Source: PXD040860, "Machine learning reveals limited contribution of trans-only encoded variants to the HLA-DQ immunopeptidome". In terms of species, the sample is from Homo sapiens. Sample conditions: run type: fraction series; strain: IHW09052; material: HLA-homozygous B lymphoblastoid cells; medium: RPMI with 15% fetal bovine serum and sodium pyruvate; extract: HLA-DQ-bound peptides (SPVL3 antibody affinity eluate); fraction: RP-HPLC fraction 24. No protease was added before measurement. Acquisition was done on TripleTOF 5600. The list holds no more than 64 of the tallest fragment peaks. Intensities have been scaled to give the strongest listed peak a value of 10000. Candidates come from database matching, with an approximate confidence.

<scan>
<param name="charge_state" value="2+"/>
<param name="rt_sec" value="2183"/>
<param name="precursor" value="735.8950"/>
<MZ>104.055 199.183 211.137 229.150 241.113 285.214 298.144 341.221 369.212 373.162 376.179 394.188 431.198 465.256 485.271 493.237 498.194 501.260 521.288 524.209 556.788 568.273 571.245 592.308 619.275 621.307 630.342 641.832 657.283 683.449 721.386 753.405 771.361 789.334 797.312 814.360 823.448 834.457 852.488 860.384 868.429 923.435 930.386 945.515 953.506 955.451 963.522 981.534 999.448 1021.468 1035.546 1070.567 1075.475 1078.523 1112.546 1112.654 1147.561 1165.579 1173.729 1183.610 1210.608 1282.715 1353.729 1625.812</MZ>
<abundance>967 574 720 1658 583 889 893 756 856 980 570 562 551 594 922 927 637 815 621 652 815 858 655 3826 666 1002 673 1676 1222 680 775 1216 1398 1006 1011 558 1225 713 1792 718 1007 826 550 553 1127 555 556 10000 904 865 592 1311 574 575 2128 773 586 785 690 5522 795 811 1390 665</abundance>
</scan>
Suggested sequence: IPIPSTGSVEMAVAV [99%]
PTMs: none
Monoisotopic mass: 1469.7800 Da
Precursor mass error: -3.1 ppm
Bond coverage: 7 of 14
Source protein: Kunitz-type protease inhibitor 1 (SPINT1, O43278)
Residues: 456-470
Protein's organism: Homo sapiens
Stretches of unproven order: I1-I3, P4-S8, V13-A14
Assigned peaks:
m/z 1147.561: y12
m/z 753.405: b8
m/z 852.488: b9
m/z 981.534: b10
m/z 1112.546: b11
m/z 1183.610: b12
m/z 1353.729: b14
m/z 341.221: y4-H2O
m/z 834.457: b9-H2O
m/z 963.522: b10-H2O
m/z 1165.579: b12-H2O
m/z 431.198: internal-VEMA
m/z 104.055: immonium M